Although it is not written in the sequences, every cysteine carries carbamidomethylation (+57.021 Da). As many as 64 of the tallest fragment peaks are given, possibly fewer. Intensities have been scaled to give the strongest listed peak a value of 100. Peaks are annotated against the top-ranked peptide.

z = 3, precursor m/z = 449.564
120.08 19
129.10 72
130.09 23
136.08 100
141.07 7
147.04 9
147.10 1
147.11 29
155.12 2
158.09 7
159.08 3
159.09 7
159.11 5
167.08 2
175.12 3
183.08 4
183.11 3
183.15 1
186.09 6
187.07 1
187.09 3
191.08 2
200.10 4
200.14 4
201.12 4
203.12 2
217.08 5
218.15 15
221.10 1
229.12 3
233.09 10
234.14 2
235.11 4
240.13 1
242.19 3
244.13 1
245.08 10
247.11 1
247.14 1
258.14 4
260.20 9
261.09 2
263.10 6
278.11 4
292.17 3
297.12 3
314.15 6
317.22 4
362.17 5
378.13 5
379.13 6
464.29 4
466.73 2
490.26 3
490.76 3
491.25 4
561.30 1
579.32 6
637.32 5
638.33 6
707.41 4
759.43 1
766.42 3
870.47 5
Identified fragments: 147.11 is y1 +K, 218.15 is y2 +A, 317.22 is y3 +V, 159.11 is y3^2, 464.29 is y4 +F, 579.32 is y5 +D, 707.41 is y6 +K, 870.47 is y7 +Y, 278.11 is b2 +YN, 129.10 is y1-18, 130.09 is y1-17, 200.14 is y2-18, 201.12 is y2-17, 561.30 is y5-18, 490.76 is y8-18^2, 491.25 is y8-17^2, 261.09 is b2-17, 158.09 is int NA-28, 186.09 is int NA, 200.10 is int AQ, 235.11 is int DF-28, 244.13 is int KD, 247.14 is int FV, 263.10 is int DF, 292.17 is int YK, 314.15 is int NAQ, 362.17 is int DFV, 120.08 is Imm-F, 136.08 is Imm-Y
Shortlist:
* YNAQYKDFVAK | very strong, 99%
Mods: none
Molecular formula: C63H91N15O18
Intensity explained: 73%
Backbone bonds with an ion: 8 of 10
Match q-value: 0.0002
Source protein: Uncharacterized protein (TDE_2293, Q73KC5)
Stretches of unproven order: Y1-N2, A3-Q4

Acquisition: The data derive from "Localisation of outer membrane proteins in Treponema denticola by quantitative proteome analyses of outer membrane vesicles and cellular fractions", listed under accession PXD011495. Sampled organism(s): Treponema denticola ATCC 35405. Recorded for this sample: strain: ATCC 35405. Protease: trypsin. MS instrument: Q Exactive.